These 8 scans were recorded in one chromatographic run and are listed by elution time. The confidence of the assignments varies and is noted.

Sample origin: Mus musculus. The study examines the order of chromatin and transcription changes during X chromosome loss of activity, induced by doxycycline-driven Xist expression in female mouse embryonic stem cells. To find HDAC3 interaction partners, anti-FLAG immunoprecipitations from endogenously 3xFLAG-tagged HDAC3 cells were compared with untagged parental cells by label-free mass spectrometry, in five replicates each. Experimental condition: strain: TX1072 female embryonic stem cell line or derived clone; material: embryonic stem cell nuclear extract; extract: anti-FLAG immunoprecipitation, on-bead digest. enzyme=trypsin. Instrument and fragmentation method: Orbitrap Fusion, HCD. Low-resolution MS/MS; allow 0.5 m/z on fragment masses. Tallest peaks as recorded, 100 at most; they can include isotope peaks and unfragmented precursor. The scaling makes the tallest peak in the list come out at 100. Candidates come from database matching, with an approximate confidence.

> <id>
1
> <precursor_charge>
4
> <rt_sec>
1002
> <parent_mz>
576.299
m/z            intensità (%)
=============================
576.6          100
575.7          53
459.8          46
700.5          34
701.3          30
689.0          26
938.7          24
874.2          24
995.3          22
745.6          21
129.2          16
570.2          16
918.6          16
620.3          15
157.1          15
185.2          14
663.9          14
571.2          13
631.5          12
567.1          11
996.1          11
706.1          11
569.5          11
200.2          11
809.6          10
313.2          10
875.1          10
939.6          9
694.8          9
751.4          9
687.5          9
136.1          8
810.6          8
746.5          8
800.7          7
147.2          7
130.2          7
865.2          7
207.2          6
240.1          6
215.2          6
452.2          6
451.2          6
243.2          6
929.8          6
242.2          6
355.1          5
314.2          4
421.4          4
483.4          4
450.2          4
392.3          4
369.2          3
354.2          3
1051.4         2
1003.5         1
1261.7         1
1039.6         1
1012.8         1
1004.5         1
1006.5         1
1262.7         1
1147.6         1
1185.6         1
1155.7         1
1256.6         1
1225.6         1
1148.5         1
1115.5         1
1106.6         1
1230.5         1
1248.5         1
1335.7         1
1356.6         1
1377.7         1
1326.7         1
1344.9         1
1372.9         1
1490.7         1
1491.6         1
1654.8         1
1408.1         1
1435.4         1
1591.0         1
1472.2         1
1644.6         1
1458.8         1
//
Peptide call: IAQLEEQLDNETKERQAASK selected as M+1 [fairly confident, 90%]
Fragment annotation: y1-H2O 129.2 | y1 147.2 | a2 157.1 | b2 185.2 | b3 313.2 | y11(3+) 421.4 | y12(3+) 459.8 | y11(2+) 631.5 | y17(3+) 663.9 | y12(2+) 689.0 | y13(2+) 745.6 | y14(2+) 809.6 | y15-H2O(2+) 865.2 | y15(2+) 874.2 | y16(2+) 938.7 | y17(2+) 995.3 | y10 1147.6 | y10+i 1148.5 | y11 1261.7 | y11+i 1262.7

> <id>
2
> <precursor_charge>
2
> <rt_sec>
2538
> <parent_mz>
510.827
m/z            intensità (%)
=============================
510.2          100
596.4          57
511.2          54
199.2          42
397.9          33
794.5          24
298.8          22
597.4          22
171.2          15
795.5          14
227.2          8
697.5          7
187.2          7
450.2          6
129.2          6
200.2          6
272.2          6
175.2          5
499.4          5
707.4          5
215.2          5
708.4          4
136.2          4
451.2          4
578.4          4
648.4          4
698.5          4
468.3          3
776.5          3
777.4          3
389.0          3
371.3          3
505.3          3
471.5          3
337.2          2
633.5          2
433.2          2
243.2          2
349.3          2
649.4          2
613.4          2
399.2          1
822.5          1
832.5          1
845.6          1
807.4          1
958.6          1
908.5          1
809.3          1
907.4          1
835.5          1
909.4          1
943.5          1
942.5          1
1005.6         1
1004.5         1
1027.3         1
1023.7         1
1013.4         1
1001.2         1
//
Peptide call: ILPTPPAALK [fairly confident, 90%]
Fragment annotation: y1-H2O 129.2 | a2 199.2 | b2 227.2 | y2-NH3 243.2 | y6(2+) 298.8 | y7(2+) 349.3 | y8(2+) 397.9 | y5 499.4 | b5-NH3 505.3 | y6-H2O 578.4 | y6 596.4 | y6+i 597.4 | y7 697.5 | y7+i 698.5 | y8-H2O 776.5 | y8 794.5 | y8+i 795.5

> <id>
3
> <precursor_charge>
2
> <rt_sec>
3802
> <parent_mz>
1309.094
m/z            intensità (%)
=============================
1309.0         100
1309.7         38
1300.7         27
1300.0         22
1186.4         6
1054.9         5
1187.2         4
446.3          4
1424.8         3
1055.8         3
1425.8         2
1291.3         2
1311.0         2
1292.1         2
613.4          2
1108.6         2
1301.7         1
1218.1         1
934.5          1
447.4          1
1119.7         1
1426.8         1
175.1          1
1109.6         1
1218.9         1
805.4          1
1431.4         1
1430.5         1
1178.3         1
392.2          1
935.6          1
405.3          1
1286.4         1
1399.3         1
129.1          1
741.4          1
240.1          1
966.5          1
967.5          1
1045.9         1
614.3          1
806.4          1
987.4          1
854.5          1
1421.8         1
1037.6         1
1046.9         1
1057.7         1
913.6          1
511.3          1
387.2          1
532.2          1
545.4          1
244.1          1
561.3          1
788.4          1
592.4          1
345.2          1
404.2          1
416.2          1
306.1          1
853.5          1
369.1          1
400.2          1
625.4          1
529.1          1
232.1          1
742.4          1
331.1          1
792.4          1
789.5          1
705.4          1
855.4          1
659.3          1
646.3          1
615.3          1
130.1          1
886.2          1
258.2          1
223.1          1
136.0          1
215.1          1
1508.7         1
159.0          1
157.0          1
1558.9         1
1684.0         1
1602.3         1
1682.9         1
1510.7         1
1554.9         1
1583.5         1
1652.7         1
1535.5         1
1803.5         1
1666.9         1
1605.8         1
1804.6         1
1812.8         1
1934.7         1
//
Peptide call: QMREMEENFALEAANYQDTIGR selected as M+1 [leaning, 70%] / QMREMEENFALEAANYEDTIGR [doubtful, 20%]
More than one peptide fits the precursor and some of the fragments.
Fragment annotation (first sequence): y1 175.1 | y4 446.3 | y4+i 447.4 | b6 805.4 | b6+i 806.4 | b7 934.5 | b7+i 935.6 | y10 1108.6 | y10+i 1109.6 | b9-NH3 1178.3 | p-H2O(2+) 1300.0

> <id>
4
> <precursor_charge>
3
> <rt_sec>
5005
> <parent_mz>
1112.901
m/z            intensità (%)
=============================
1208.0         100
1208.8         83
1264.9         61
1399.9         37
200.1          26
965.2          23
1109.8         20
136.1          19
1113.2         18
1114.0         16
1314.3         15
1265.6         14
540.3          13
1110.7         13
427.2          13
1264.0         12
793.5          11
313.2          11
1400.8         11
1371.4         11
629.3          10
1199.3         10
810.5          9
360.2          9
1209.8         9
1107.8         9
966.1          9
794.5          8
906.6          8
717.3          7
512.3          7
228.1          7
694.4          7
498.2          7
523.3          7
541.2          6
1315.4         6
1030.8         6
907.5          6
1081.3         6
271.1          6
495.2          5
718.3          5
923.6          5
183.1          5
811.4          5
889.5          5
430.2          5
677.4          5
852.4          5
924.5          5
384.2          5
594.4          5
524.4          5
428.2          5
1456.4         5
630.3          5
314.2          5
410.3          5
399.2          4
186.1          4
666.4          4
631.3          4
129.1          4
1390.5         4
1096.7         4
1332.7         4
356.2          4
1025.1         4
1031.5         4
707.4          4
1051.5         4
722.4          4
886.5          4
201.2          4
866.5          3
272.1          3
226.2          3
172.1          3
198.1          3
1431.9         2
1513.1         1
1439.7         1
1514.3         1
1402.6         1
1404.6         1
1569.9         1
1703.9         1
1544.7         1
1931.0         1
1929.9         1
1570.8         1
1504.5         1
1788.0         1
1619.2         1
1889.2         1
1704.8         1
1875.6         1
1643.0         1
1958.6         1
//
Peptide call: no reliable match

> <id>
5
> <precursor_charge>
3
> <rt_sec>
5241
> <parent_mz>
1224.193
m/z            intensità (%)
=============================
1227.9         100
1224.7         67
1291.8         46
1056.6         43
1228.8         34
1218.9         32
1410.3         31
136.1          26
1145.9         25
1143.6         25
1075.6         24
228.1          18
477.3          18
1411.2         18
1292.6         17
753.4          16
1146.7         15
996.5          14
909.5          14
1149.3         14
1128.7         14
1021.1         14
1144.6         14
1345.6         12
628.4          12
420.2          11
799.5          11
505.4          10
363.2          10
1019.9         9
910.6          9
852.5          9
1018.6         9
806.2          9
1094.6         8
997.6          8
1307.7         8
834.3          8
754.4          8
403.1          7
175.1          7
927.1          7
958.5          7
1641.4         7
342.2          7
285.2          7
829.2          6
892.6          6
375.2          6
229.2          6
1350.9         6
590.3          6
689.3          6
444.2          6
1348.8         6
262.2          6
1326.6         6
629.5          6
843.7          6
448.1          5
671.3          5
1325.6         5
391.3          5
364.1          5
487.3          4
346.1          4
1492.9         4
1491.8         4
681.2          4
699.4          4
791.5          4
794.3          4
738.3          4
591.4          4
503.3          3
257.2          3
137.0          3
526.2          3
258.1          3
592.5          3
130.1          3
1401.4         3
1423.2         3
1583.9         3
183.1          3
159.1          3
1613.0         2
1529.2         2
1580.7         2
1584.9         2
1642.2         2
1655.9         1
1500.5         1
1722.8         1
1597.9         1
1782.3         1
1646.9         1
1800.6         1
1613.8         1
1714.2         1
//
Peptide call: no reliable match

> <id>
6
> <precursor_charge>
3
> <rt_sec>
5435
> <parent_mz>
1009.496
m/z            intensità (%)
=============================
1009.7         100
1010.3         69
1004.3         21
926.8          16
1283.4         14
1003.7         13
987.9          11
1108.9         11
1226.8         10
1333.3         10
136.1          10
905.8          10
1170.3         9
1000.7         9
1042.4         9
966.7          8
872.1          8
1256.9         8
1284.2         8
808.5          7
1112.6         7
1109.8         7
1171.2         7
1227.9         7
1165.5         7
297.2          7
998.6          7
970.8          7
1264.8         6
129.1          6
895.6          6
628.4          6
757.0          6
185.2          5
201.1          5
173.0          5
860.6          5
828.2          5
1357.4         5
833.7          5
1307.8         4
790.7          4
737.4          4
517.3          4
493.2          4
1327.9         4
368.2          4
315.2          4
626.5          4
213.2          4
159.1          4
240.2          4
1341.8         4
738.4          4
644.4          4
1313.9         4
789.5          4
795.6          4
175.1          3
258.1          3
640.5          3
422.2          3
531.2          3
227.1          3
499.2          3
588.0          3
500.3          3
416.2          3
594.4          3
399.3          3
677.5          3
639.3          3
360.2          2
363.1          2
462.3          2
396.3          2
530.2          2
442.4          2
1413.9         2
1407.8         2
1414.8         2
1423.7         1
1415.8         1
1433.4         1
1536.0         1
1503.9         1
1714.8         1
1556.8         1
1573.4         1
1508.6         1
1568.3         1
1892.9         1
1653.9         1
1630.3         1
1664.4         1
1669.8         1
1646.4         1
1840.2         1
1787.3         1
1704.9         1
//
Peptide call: no peptide assigned

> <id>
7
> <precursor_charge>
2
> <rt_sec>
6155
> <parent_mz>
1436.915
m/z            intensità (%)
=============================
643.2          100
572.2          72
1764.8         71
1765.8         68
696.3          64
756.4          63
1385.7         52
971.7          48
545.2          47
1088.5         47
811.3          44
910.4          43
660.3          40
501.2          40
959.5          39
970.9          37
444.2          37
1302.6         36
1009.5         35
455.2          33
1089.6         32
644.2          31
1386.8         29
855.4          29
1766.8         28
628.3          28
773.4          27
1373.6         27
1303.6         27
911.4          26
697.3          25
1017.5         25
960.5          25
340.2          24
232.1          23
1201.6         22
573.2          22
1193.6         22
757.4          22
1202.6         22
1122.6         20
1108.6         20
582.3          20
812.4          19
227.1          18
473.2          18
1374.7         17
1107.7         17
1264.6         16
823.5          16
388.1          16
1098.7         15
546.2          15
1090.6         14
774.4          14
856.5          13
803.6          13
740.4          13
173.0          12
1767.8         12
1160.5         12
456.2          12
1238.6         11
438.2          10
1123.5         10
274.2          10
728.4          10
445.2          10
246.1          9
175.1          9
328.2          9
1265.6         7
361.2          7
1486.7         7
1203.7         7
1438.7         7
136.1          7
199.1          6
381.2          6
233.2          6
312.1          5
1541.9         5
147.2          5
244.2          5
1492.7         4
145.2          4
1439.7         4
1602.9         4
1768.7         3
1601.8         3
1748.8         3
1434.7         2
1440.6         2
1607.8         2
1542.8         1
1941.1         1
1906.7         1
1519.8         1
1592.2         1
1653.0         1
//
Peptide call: unidentified

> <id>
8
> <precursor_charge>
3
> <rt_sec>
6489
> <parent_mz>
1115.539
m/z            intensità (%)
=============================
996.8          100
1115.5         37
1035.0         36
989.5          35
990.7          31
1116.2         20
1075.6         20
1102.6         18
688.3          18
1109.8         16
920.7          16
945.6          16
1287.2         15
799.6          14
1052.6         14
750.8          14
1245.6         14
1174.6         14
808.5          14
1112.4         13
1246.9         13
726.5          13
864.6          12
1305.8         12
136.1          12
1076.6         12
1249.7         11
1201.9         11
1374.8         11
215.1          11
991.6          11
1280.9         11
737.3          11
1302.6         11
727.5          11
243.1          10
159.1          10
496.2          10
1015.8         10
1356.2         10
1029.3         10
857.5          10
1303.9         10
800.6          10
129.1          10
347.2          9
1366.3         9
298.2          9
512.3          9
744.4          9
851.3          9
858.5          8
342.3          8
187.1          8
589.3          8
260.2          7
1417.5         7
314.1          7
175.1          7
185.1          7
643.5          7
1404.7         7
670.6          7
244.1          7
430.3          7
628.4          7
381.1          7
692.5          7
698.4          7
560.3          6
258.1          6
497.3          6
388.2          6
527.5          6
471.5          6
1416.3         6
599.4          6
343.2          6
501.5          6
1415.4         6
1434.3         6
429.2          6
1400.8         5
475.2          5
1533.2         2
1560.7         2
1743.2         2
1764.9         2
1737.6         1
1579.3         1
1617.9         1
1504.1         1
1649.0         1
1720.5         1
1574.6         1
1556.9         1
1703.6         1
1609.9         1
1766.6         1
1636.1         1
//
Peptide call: LEDPGPEDSTSSQSLTNVLEAVSMMHTSLLR [fairly confident, 90%]
Fragment annotation: y1 175.1 | a2 215.1 | b2 243.1 | y7(2+) 429.2 | b5 512.3 | y5 589.3 | y6 726.5 | y13(2+) 744.4 | y15(2+) 851.3 | y7 857.5 | b18-H2O(2+) 920.7 | y26(3+) 945.6 | y28(3+) 996.8 | y29(3+) 1035.0 | y9 1075.6 | y9+i 1076.6 | y10 1174.6 | y11 1245.6 | y12 1374.8 | y26(2+) 1417.5